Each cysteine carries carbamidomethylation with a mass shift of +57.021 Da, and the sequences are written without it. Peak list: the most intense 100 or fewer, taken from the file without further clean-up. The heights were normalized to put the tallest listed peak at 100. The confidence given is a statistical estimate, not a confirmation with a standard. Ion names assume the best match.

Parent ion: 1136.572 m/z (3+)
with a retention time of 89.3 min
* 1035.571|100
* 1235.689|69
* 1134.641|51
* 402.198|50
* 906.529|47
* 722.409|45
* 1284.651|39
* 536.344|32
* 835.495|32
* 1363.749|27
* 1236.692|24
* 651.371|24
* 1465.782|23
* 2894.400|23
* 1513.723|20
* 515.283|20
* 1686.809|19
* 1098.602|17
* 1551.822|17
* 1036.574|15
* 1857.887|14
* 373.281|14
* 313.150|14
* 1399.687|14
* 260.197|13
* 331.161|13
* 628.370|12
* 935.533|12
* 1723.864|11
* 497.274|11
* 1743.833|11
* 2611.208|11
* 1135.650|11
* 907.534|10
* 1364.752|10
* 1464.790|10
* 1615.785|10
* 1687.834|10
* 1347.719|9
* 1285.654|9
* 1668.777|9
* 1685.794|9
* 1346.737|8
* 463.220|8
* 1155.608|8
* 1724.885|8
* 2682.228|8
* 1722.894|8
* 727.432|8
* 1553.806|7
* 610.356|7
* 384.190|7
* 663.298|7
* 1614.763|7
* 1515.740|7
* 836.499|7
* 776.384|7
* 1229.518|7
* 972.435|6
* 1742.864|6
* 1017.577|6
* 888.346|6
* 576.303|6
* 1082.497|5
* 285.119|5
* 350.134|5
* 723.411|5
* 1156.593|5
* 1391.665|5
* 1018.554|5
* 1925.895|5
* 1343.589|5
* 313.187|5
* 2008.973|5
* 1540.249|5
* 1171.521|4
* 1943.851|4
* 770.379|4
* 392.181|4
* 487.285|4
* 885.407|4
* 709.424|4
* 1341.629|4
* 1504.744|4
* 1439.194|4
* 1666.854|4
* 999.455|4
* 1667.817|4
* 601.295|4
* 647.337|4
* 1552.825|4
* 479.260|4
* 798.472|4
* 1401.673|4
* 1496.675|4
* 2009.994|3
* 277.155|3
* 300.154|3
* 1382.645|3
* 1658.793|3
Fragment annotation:
y_2	260.197
internal YL	277.155
internal VEA	300.154
b_3-H2O	313.150
internal QAI	313.187
b_3	331.161
internal YGE	350.134
y_3	373.281
b_4-H2O	384.190
internal DYL	392.181
b_4	402.198
internal LADY	463.220
a_5	487.285
b_5-H2O	497.274
b_5	515.283
y_4	536.344
b_6-H2O	610.356
b_6	628.370
y_5	651.371
b_7-H2O	709.424
y_6	722.409
y_6 iso1	723.411
b_7	727.432
b_8	798.472
y_7	835.495
y_7 iso1	836.499
y_8	906.529
a_9	907.534
b_9	935.533
y_9-NH3	1018.554
y_9	1035.571
y_9 iso1	1036.574
b_10	1098.602
y_10	1134.641
y_10 iso1	1135.650
b_11	1155.608
y_11	1235.689
y_11 iso1	1236.692
b_12	1284.651
b_12 iso1	1285.654
y_12-NH3	1346.737
y_12	1363.749
y_12 iso1	1364.752
b_13-NH3	1382.645
b_13	1399.687
y_13	1464.790
b_14	1513.723
y_14	1551.822
y_14 iso1	1552.825
b_15	1614.763
b_16-H2O	1667.817
b_16-NH3	1668.777
b_16	1685.794
y_16	1722.894
b_19-H2O	1925.895
Sequence: TTQAILVAHYGEN[+0.9840]NTAGNSTQTVEALADYLIK
Est. probability: 95%
Other contenders: none in contention
Modified residues: deamidation on N13
Formula: C148H235N39O53
Matched intensity: 74%
Bonds covered: 27 of 31
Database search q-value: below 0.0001
Source protein: Profilin (SMACR_00958, A0A8S8ZRR2)
Measured neutral mass: 3406.694 Da
Order taken from the database: T1-Q3, G17-N18, I31-K32

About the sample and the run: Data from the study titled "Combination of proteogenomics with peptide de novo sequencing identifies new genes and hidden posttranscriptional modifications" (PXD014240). Organism of origin: Sordaria macrospora. Sample conditions: strain: R19027 (wild type); genotype: wild type; genome: PRJNA391581; material: mycelium; time: 7 days; medium: BMM liquid medium; method: trypsin digestion, pH 8. Protein cleavage by trypsin.